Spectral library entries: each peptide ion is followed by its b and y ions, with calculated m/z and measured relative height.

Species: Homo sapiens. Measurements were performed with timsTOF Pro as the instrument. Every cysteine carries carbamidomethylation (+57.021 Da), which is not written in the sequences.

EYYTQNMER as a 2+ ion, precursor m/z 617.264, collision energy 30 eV
304.162 = 0.450 y2
435.202 = 0.864 y3
456.177 = 0.189 b3
549.245 = 0.639 y4
557.224 = 0.290 b4
677.304 = 0.367 y5
778.351 = 1.000 y6
941.415 = 0.367 y7
1104.478 = 0.112 y8

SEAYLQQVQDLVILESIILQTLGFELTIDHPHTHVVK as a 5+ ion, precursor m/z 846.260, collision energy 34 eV
217.082 = 0.824 b2
288.119 = 0.725 b3
451.182 = 0.486 b4
482.309 = 0.493 y4
535.281 = 0.556 y9 2+
564.266 = 0.352 b5
583.356 = 0.676 y5
591.823 = 0.641 y10 2+
642.346 = 0.458 y11 2+
692.325 = 0.732 b6
763.410 = 0.887 y13 2+
817.468 = 0.648 y7
820.384 = 0.183 b7
836.944 = 0.648 y14 2+
865.455 = 0.528 y15 2+
919.452 = 0.317 b8
921.997 = 0.528 y16 2+
954.527 = 0.155 y8
972.521 = 0.937 y17 2+
1036.550 = 0.782 y18 2+
1047.510 = 0.310 b9
1069.554 = 0.155 y9
1093.092 = 1.000 y19 2+
1149.634 = 0.676 y20 2+
1162.537 = 0.507 b10
1182.638 = 0.648 y10
1206.176 = 0.648 y21 2+
1249.691 = 0.169 y22 2+
1275.622 = 0.134 b11
1314.213 = 0.662 y23 2+
1370.755 = 0.500 y24 2+
1374.690 = 0.247 b12

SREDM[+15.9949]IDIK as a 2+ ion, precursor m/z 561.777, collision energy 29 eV
260.197 = 0.455 y2
488.210 = 0.713 b4
488.308 = 0.573 y4
635.245 = 0.320 b5
635.343 = 0.163 y5
748.329 = 0.303 b6
750.370 = 0.197 y6
863.356 = 1.000 b7
879.413 = 0.697 y7
976.440 = 0.376 b8

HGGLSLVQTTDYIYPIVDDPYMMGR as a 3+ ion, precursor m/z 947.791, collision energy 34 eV
555.283 = 0.654 b11 2+
565.309 = 0.484 b6
636.815 = 0.516 b12 2+
647.302 = 0.444 y11 2+
657.285 = 0.340 y5
664.378 = 0.516 b7
693.357 = 1.000 b13 2+
728.834 = 0.660 y12 2+
754.337 = 0.059 y6
774.888 = 0.425 b14 2+
792.436 = 0.477 b8
869.364 = 0.359 y7
984.391 = 0.301 y8
1083.460 = 0.242 y9
1196.544 = 0.366 y10
1272.622 = 0.516 b12
1293.597 = 0.523 y11
1385.706 = 0.359 b13
1548.769 = 0.261 b14

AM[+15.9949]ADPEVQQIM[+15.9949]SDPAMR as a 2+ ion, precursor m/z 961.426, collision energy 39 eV
290.117 = 0.850 b3
306.159 = 0.850 y2
405.144 = 0.361 b4
474.249 = 1.000 y4
502.197 = 0.353 b5
589.276 = 0.444 y5
631.239 = 0.571 b6
676.308 = 0.398 y6
730.308 = 0.549 b7
823.344 = 0.947 y7
858.366 = 0.451 b8
936.428 = 0.165 y8
986.425 = 0.571 b9
1064.486 = 0.474 y9
1099.509 = 0.602 b10
1192.545 = 0.188 y10
1246.544 = 0.489 b11
1291.613 = 0.586 y11
1333.576 = 0.278 b12
1448.603 = 0.631 b13

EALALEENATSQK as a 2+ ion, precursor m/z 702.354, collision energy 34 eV
201.087 = 1.000 b2
314.171 = 0.819 b3
362.203 = 0.535 y3
385.208 = 0.889 b4
463.251 = 0.653 y4
498.292 = 0.535 b5
534.288 = 0.771 y5
627.335 = 0.562 b6
648.331 = 0.472 y6
777.374 = 0.812 y7
906.416 = 0.431 y8
1019.500 = 0.660 y9
1090.537 = 0.292 y10
1203.622 = 0.333 y11

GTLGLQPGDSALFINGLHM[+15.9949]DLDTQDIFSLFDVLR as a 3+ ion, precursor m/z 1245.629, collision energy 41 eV
288.203 = 1.000 y2
442.266 = 0.240 b5
502.298 = 0.520 y4
570.325 = 0.208 b6
649.367 = 0.368 y5
849.483 = 0.768 y7
996.551 = 0.352 y8
1109.635 = 0.736 y9